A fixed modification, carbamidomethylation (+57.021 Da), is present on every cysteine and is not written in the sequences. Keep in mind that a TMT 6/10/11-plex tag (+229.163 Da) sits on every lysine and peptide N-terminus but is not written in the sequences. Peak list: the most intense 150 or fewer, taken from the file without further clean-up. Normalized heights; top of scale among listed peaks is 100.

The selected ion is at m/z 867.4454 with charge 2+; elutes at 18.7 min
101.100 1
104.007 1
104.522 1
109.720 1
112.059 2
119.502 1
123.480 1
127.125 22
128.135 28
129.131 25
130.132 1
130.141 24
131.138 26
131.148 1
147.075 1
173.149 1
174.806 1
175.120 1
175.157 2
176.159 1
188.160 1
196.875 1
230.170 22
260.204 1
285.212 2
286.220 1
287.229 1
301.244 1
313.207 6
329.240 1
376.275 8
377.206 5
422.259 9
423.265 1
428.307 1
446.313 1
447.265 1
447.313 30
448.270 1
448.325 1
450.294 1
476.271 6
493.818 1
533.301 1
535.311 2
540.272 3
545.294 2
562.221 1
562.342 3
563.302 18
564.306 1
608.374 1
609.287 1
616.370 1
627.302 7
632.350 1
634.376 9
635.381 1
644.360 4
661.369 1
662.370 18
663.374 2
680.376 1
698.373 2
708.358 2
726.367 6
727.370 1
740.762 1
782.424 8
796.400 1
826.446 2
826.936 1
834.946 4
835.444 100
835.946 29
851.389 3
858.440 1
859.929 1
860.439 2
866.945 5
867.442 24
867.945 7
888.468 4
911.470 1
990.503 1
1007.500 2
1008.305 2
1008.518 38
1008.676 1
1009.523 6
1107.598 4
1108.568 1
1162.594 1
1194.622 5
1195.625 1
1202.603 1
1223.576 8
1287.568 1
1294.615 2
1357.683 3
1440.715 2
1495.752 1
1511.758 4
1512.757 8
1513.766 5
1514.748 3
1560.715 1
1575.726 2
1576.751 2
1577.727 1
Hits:
1) M[+15.9949]YSVPEGYDAK - very high, 99%
Elemental formula: C72[13C]8H122N14[15N]2O24S | Mass error: +0.9 ppm | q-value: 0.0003 | From protein: Alpha-mannosidase (MAN2B2, A0A8V0Y9V3) | Neutral mass: 1732.876 Da | Residues the ladder does not order: G7-Y8
Annotation: 127.125 = reporter; 128.135 = reporter; 129.131 = reporter; 130.132 = reporter; 130.141 = reporter; 131.138 = reporter; 131.148 = reporter; 230.170 = tag ion; 376.275 = y1; 377.206 = b1; 447.313 = y2; 476.271 = b2-64; 540.272 = b2; 545.294 = y8-18^2; 562.342 = y3; 563.302 = b3-64; 564.306 = b3-64 iso1; 609.287 = b3-18; 627.302 = b3; 662.370 = b4-64; 663.374 = b4-64 iso1; 698.373 = a4; 708.358 = b4-18; 726.367 = b4; 727.370 = b4 iso1; 782.424 = y5; 835.444 = precursor-64^2; 835.946 = precursor-64^2 iso1; 858.440 = precursor-18^2; 867.442 = precursor^2; 867.945 = precursor^2 iso1; 888.468 = b6-64; 911.470 = y6; 990.503 = y7-18; 1008.518 = y7; 1009.523 = y7 iso1; 1107.598 = y8; 1194.622 = y9; 1195.625 = y9 iso1; 1223.576 = b9-64; 1287.568 = b9; 1294.615 = b10-64; 1357.683 = y10

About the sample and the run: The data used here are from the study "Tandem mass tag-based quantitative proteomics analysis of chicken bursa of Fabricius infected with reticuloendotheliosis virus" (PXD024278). Origin (species): Gallus gallus. Recorded for this sample: strain: specific-pathogen-free chicken; material: bursa of Fabricius; fraction: 8. The peptides result from digestion with trypsin. The instrument was Q Exactive Plus, and the fragmentation method was HCD.